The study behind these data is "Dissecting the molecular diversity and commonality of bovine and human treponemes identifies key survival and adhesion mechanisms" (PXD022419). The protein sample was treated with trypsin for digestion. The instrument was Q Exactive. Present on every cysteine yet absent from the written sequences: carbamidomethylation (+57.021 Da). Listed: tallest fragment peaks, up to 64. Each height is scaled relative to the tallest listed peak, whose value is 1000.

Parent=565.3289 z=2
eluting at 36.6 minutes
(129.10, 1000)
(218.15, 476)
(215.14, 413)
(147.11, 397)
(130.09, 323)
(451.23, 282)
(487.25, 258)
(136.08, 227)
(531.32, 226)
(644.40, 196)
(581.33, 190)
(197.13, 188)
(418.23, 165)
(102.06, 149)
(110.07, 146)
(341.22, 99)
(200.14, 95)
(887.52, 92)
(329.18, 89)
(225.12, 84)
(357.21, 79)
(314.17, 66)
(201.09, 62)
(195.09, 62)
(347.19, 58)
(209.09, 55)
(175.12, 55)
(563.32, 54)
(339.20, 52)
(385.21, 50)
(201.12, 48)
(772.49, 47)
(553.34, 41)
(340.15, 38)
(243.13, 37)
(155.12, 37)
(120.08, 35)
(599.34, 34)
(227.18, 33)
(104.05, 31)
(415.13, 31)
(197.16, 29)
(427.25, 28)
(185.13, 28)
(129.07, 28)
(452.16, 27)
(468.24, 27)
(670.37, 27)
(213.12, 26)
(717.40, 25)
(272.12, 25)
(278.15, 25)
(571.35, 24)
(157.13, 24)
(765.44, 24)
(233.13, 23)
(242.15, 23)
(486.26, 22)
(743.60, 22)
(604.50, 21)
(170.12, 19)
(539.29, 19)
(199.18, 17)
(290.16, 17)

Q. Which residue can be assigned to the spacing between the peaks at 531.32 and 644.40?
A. The gap is 113.08, which matches leucine or isoleucine (L/I), residue mass 113.08.

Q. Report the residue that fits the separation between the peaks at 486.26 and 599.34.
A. Spacing 113.08 -> leucine or isoleucine (L/I), residue mass 113.08.

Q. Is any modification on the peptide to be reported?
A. Negative.

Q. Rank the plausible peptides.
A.
1. ELDKIIAEAK | 99%

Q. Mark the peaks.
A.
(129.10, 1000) [y1-H2O]
(218.15, 476) [y2]
(215.14, 413) [a2]
(147.11, 397) [y1]
(130.09, 323) [y1-NH3]
(451.23, 282) [unknown]
(487.25, 258) [unknown]
(136.08, 227) [unknown]
(531.32, 226) [y5]
(644.40, 196) [y6]
(581.33, 190) [b5-H2O]
(197.13, 188) [unknown]
(418.23, 165) [y4]
(102.06, 149) [a1]
(110.07, 146) [unknown]
(341.22, 99) [unknown]
(200.14, 95) [y2-H2O]
(887.52, 92) [y8]
(329.18, 89) [y3-H2O]
(225.12, 84) [b2-H2O]
(357.21, 79) [int LDK]
(314.17, 66) [int IAE]
(201.09, 62) [int AE]
(195.09, 62) [unknown]
(347.19, 58) [y3]
(209.09, 55) [unknown]
(175.12, 55) [unknown]
(563.32, 54) [unknown]
(339.20, 52) [unknown]
(385.21, 50) [int IAEA]
(201.12, 48) [y2-NH3]
(772.49, 47) [y7]
(553.34, 41) [unknown]
(340.15, 38) [b3-H2O]
(243.13, 37) [b2]
(155.12, 37) [unknown]
(120.08, 35) [unknown]
(599.34, 34) [b5]
(227.18, 33) [int II]
(104.05, 31) [unknown]
(415.13, 31) [unknown]
(197.16, 29) [unknown]
(427.25, 28) [unknown]
(185.13, 28) [int IA]
(129.07, 28) [unknown]
(452.16, 27) [unknown]
(468.24, 27) [b4-H2O]
(670.37, 27) [unknown]
(213.12, 26) [unknown]
(717.40, 25) [unknown]
(272.12, 25) [int AEA]
(278.15, 25) [unknown]
(571.35, 24) [a5]
(157.13, 24) [int IA-CO]
(765.44, 24) [unknown]
(233.13, 23) [unknown]
(242.15, 23) [unknown]
(486.26, 22) [b4]
(743.60, 22) [unknown]
(604.50, 21) [unknown]
(170.12, 19) [unknown]
(539.29, 19) [unknown]
(199.18, 17) [int II-CO]
(290.16, 17) [unknown]

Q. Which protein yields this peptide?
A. Transcription elongation factor GreA (greA, A0A0B7GV08, Treponema phagedenis), residues 33 to 42.

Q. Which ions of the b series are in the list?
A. b2, b4 and b5.

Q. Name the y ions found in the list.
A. y1, y2, y3, y4, y5, y6, y7 and y8.